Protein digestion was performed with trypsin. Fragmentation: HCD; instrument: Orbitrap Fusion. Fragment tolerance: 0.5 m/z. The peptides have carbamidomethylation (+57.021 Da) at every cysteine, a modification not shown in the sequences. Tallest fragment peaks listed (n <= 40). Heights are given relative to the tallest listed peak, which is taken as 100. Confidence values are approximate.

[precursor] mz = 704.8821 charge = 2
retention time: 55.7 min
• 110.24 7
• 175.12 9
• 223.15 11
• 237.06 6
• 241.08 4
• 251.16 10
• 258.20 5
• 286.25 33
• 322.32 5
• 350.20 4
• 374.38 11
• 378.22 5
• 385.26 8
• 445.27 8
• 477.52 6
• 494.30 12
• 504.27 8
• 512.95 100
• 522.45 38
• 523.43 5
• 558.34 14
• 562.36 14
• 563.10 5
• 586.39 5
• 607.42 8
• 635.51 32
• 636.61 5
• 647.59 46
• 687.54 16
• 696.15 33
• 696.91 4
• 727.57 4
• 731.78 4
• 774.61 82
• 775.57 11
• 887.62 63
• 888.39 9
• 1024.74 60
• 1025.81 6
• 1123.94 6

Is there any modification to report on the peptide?
The answer is no.

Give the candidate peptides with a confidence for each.
1. DGLVHISELAAQR (99%)

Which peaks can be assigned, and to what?
175.12 is y1+ +R | 374.38 is y3+ +AQ | 445.27 is y4+ +A | 558.34 is y5+ +L | 687.54 is y6+ +E | 774.61 is y7+ +S | 887.62 is y8+ +I | 1024.74 is y9+ +H | 512.95 is y9++ | 1123.94 is y10+ +V | 562.36 is y10++ | 647.59 is y12++ +GL | 286.25 is b3+ +DGL | 385.26 is b4+ +V | 522.45 is b5+ +H | 635.51 is b6+ +I | 504.27 is b5-H2O+ | 258.20 is a3+ | 494.30 is a5+ | 607.42 is a6+ | 696.15 is parent-H2O++ | 110.24 is immonium H | 523.43 is b5+ isotope | 636.61 is b6+ isotope | 775.57 is y7+ isotope | 1025.81 is y9+ isotope

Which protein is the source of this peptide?
Polyribonucleotide nucleotidyltransferase (pnp, A9W8P8), residues 647 to 659.

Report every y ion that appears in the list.
y1, y3, y4, y5, y6, y7, y8, y9, y10 and y12.

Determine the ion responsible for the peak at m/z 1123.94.
m/z 1123.94 is assigned as y10+, that is, the last 10 residues (VHISELAAQR), charge 1+.